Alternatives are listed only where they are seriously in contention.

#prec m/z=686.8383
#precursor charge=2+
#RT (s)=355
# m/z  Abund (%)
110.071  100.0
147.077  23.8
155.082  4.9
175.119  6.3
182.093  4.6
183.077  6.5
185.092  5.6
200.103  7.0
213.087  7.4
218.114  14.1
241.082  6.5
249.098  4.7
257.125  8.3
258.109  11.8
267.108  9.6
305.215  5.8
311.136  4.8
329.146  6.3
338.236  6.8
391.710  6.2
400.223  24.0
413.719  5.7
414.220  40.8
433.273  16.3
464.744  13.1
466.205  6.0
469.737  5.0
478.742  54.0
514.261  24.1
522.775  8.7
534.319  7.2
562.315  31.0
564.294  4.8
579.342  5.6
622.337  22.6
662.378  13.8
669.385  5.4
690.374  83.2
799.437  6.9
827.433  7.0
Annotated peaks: y1 at 147.08, y2 at 218.11, b1 at 433.27, b2 at 562.32, b3 at 690.37, b4 at 827.43, b4²⁺ at 414.22, b5²⁺ at 478.74, b6²⁺ at 514.26, y2-H2O at 200.10, y3-NH3 at 329.15, b5-H2O²⁺ at 469.74, a2 at 534.32, a3 at 662.38, a4 at 799.44, int. HE-H2O at 249.10, int. EQ at 258.11, int. HE at 267.11, int. QHEA at 466.21, imm H at 110.07, intact tag at 305.22
Peptide candidates:
1. [+304.2071]-QEQHEAQAQ (99%)
Calculated mass: 1371.6703 Da
Mass error: -6.0 ppm
Share of listed intensity explained: 75%
Backbone bonds with an ion: 8 of 8
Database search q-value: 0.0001
Organism: Homo sapiens
Observed mass: 1371.662 Da
Specificity: one end was not made by the enzyme
Residues the ladder does not order: none

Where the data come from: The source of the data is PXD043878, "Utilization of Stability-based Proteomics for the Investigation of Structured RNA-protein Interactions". The sample derives from Homo sapiens. The digesting enzyme was trypsin. Instrument: Orbitrap Exploris 480 (fragmentation by HCD).